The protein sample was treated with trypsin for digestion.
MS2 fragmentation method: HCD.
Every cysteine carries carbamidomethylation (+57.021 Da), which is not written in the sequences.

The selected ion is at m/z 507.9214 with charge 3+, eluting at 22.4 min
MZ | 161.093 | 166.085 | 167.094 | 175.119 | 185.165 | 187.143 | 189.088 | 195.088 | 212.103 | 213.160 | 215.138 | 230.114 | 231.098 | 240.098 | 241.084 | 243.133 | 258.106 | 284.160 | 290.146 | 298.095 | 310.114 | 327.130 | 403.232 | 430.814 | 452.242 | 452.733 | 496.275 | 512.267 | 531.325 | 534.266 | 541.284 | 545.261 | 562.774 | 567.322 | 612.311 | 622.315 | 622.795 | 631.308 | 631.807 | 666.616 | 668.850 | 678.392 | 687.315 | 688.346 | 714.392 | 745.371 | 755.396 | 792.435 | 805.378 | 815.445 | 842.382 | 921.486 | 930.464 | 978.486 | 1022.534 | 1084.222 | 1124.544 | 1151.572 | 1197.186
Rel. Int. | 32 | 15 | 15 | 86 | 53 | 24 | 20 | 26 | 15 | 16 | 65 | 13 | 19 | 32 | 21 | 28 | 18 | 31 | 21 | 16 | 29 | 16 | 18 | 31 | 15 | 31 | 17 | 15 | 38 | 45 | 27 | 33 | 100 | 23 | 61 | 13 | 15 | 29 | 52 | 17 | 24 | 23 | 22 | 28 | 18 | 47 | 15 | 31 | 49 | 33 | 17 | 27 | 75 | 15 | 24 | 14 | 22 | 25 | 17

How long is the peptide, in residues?
Its length is 12 residues.

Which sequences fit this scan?
IEQETENFKIDR [99%]

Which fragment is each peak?
y1 (175.119); y2 (290.146); y3 (403.232); y4 (531.325); y5 (678.392); y6 (792.435); y7 (921.486); y8 (1022.534); y9 (1151.572); b2 (243.133); y7-H2O^2+ (452.242); y7-NH3^2+ (452.733); y10-H2O^2+ (631.308); y10-NH3^2+ (631.807); a2 (215.138)

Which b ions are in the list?
b2.

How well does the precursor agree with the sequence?
Against the calculated m/z of 507.9230, the error is -3.1 ppm.

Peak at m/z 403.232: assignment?
m/z: 403.232 | Ion: y3 | Description: the last 3 residues (IDR), charge 1+

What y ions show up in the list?
y1, y2, y3, y4, y5, y6, y7, y8 and y9.